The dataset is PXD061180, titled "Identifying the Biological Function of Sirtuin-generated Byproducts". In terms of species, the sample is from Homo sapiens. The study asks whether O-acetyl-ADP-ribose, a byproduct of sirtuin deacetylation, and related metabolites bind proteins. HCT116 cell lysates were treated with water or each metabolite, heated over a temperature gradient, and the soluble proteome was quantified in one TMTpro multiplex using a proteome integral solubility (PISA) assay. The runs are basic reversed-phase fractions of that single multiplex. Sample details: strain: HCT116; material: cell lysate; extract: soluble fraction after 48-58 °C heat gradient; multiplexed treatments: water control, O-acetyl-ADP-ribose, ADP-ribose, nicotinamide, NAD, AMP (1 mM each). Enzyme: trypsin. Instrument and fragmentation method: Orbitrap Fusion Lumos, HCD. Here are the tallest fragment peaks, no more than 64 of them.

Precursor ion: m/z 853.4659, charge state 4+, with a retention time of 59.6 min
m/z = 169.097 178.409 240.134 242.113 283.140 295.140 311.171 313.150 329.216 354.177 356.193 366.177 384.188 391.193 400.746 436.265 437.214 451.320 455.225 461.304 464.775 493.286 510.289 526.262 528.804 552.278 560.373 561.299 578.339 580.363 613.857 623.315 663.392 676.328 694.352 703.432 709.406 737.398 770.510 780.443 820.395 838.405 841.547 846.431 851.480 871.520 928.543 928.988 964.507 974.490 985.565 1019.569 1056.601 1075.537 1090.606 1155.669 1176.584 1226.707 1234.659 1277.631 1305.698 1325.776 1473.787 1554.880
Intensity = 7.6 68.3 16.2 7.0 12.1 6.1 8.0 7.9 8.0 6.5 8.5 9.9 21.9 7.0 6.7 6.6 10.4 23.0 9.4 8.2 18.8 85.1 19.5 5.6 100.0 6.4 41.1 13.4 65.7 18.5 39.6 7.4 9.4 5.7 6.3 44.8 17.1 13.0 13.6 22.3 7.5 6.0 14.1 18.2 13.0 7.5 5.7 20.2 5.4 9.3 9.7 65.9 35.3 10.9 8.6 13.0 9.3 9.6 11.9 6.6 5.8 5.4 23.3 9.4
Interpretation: [+304.2071]-LAS[+27.9949]VPAGGAVAVSAAPGSAAPAAGSAPAAAEEK[+304.2071], 85%; else other, 15%
Mods: a TMTpro tag on the N-terminus, formylation on S3 and a TMTpro tag on K33; Molecular formula: C136[13C]14H246N36[15N]4O49; Calculated monoisotopic mass: 3409.8338 Da
Explained peaks: 240.134 internal-AAP; 242.113 internal-PGS; 283.140 internal-PAGG; 311.171 internal-AAPA; 313.150 internal-APGS; 354.177 internal-PAGGA; 384.188 internal-PGSAA; 451.320 y1; 455.225 internal-PAAGSA; 510.289 y7^2+; 580.363 y2; 703.432 b4; 709.406 y3; 737.398 y13^2+; 780.443 y4; 851.480 y5; 871.520 b6; 928.543 b7; 928.988 y18^2+; 964.507 y19^2+; 985.565 b8; 1019.569 y7; 1056.601 b9; 1090.606 y8; 1155.669 b10; 1226.707 b11; 1234.659 y10; 1305.698 y11; 1325.776 b12; 1473.787 y13; 1554.880 b15